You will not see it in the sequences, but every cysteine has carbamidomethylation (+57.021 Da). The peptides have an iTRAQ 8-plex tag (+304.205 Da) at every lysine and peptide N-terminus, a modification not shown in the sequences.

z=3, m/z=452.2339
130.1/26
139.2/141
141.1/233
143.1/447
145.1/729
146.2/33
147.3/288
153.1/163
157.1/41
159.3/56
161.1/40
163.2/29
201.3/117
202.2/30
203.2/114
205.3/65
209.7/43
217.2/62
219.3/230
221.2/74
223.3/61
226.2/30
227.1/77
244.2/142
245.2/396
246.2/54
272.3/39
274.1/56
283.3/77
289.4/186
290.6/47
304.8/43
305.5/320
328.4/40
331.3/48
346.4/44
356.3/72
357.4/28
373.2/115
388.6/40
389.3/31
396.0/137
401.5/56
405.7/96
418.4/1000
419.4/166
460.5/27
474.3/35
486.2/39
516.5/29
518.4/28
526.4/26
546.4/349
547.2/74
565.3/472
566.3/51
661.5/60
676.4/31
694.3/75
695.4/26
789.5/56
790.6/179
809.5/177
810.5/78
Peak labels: 145.1 y2++, 283.3 y4++, 289.4 y2, 396.0 b4++, 418.4 y3, 419.4 y3 13C, 546.4 b2, 547.2 b2 13C, 565.3 y4, 566.3 y4 13C, 661.5 b3, 694.3 y5, 695.4 y5 13C, 790.6 b4, 809.5 y6, 810.5 y6 13C
Sequences that fit:
  LQDEFENR (99%)
Calculated mass: 1353.6831 Da
Matched intensity: 47%
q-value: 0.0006
Order not shown by the fragments: L1-Q2, N7-R8

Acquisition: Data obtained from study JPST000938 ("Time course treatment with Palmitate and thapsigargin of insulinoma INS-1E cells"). In terms of species, the sample is from Rattus rattus. Experimental condition: material: INS-1E insulinoma cells; strain: INS-1E. Proteolysis was carried out with trypsin. Acquisition details: instrument LTQ Orbitrap Velos, fragmentation CID. Low-resolution MS/MS; allow 0.5 m/z on fragment masses.